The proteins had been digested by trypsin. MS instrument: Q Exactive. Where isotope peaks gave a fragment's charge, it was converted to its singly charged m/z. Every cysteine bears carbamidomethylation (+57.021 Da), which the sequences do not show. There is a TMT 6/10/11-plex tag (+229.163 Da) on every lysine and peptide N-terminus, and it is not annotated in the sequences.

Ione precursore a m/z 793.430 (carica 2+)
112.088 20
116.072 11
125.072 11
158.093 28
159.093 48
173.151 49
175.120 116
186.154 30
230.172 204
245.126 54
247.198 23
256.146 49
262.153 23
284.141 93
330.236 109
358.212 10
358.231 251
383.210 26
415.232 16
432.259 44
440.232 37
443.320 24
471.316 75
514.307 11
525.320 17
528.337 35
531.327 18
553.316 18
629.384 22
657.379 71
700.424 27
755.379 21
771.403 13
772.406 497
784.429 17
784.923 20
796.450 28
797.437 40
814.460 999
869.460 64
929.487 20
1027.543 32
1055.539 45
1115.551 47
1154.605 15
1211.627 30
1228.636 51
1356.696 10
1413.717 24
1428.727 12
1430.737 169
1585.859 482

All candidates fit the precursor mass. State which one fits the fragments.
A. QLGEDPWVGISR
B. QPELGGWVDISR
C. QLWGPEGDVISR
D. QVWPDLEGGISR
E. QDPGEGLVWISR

Option: A; peptide: QLGEDPWVGISR.

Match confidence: very high
Annotation:
m/z 112.088: imm(R-NH3)
m/z 158.093: y(1)-NH3
m/z 159.093: imm(W)
m/z 175.120: y(1)
m/z 230.172: whole tag
m/z 245.126: y(2)-NH3
m/z 256.146: internal PW-CO
m/z 262.153: y(2)
m/z 284.141: internal PW
m/z 330.236: a(1)
m/z 358.212: y(3)-NH3
m/z 358.231: b(1)
m/z 383.210: internal PWV
m/z 415.232: y(4)-NH3
m/z 432.259: y(4)
m/z 440.232: internal PWVG
m/z 443.320: a(2)
m/z 471.316: b(2)
m/z 528.337: b(3)
m/z 531.327: y(5)
m/z 553.316: internal PWVGI
m/z 629.384: a(4)
m/z 657.379: b(4)
m/z 755.379: b(5)-NH3
m/z 772.406: b(5)
m/z 784.429: parent-H2O^2
m/z 784.923: parent-NH3^2
m/z 796.450: y(7)-H2O
m/z 797.437: y(7)-NH3
m/z 814.460: y(7)
m/z 869.460: b(6)
m/z 929.487: y(8)
m/z 1027.543: a(7)
m/z 1055.539: b(7)
m/z 1115.551: y(10)
m/z 1154.605: b(8)
m/z 1211.627: b(9)
m/z 1228.636: y(11)
m/z 1585.859: parent